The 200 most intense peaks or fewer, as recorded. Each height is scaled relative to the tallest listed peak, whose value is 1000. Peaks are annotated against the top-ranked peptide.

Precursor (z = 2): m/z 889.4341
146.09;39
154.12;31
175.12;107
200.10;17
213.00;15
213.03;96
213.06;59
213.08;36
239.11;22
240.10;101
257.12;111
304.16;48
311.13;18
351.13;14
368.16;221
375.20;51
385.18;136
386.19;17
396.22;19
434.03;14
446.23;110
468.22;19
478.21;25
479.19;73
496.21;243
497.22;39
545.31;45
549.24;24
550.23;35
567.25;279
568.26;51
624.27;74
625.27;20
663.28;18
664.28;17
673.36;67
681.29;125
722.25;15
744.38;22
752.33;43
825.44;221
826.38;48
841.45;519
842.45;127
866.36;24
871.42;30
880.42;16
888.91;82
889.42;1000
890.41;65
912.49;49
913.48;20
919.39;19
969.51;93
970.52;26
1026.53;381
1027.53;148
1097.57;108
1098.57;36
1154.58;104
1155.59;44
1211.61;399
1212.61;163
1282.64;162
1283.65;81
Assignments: y1 at 175.12, QA internal at 200.10, b2 at 240.10, QQ internal at 257.12, y2 at 304.16, b3-NH3 at 351.13, b3 at 368.16, y3 at 375.20, QQQ internal at 385.18, QQQ internal 13C at 386.19, PAGAV internal at 396.22, y4 at 446.23, a4 at 468.22, b4-H2O at 478.21, b4-NH3 at 479.19, b4 at 496.21, b4 13C at 497.22, y5 at 545.31, b5-H2O at 549.24, b5-NH3 at 550.23, b5 at 567.25, b5 13C at 568.26, b6 at 624.27, b6 13C at 625.27, b7-H2O at 663.28, y7 at 673.36, b7 at 681.29, b8 at 752.33, y9 at 841.45, y9 13C at 842.45, b10 at 866.36, prec-H2O²⁺ at 880.42, y10 at 912.49, y10 13C at 913.48, b11-H2O at 919.39, y11 at 969.51, y11 13C at 970.52, y12 at 1026.53, y12 13C at 1027.53, y13 at 1097.57, y14 at 1154.58, y14 13C at 1155.59, y15 at 1211.61, y15 13C at 1212.61, y16 at 1282.64, y16 13C at 1283.65
Putative IDs:
1. [Gln->pyro-Glu]-QQQQAGGAGGAPAGAVAAER - 99%
Formula: C72H116N26O27 | Error: +1.9 ppm | Share of listed intensity explained: 71% | Bonds covered: 16 of 19 | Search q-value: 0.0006 | Protein: RRM domain-containing protein (CHLRE_09g398030v5, A0A2K3DEQ3) | Organism: Chlamydomonas reinhardtii | Order not fixed by the main ion series: Q1-Q2, P12-A13, G14-A15

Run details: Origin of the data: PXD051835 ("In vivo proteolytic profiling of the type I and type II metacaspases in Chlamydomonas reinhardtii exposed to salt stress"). In terms of species, the sample is from Chlamydomonas reinhardtii. The sample: material: cells; extract: N-terminal peptides enriched by strong cation exchange; mix: wild type (light label) and metacaspase mutant (heavy label). Enzymatic digestion was performed using trypsin. Run on Q Exactive HF, fragmented with HCD.